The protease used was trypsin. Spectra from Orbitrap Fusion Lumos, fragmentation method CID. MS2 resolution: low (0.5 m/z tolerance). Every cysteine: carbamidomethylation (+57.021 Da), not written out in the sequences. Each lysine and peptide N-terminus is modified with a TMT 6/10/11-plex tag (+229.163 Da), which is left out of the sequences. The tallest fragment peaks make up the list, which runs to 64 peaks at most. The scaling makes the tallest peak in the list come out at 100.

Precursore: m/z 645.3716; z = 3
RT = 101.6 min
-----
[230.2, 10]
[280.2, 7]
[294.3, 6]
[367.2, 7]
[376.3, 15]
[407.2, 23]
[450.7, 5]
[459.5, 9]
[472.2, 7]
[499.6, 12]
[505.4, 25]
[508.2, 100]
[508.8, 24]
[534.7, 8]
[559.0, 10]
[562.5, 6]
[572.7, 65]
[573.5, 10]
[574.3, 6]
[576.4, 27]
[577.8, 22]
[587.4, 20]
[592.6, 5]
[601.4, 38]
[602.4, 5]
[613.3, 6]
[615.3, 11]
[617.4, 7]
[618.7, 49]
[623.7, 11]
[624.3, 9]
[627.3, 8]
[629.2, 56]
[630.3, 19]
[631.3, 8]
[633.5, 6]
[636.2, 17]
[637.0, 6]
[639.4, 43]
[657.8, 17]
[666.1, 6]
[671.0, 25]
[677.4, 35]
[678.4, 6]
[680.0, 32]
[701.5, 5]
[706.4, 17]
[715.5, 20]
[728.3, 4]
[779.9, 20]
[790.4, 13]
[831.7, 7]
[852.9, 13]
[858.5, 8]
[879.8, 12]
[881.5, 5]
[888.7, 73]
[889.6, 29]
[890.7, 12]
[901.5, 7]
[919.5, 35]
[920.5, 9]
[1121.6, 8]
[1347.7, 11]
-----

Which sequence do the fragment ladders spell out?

From precursor m/z 645.3716 and charge 3+, the neutral mass comes to 1933.093 Da.

The y series is read from the C-terminus and starts from water plus a proton (19.018):
y1 376.3: +357.3 = K(+229.16)
y2 505.4: +129.1 = E
y3 576.4: +71.0 = A
y4 677.4: +101.0 = T
y5 790.4: +113.0 = L/I
y6 919.5: +129.1 = E
y8 1121.6: +202.1 = maybe A + M, or D + S, or T + T; order not shown
y10 1347.7: +226.1 = maybe E + P, or L/I + L/I; order not shown
Spacing between the final y ion and MH+: 586.4 = K(+229.16) with the terminal +229.16

Reading, N- to C-terminus: K[gap 226.1][gap 202.1]ELTAEK (unresolved stretches are given as masses). L = Leu or Ile.

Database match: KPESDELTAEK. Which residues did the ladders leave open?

226.1 Da is PE, whose residues add up to 226.095.
202.1 Da is SD, whose residues add up to 202.059.
Total: 1933.098 Da calculated, 1933.093 Da from the precursor.

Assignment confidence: 99%
Annotation:
  294.3 b1²⁺
  376.3 y1
  407.2 b3²⁺
  450.7 b4²⁺
  505.4 y2
  508.2 b5²⁺
  572.7 b6²⁺
  576.4 y3
  587.4 b1
  629.2 b7²⁺
  639.4 p-H2O³⁺
  671.0 b8-H2O²⁺
  677.4 y4
  678.4 y4 iso1
  680.0 b8²⁺
  706.4 b9-H2O²⁺
  715.5 b9²⁺
  779.9 b10²⁺
  790.4 y5
  901.5 y6-H2O
  919.5 y6
  920.5 y6 iso1
  1121.6 y8
  1347.7 y10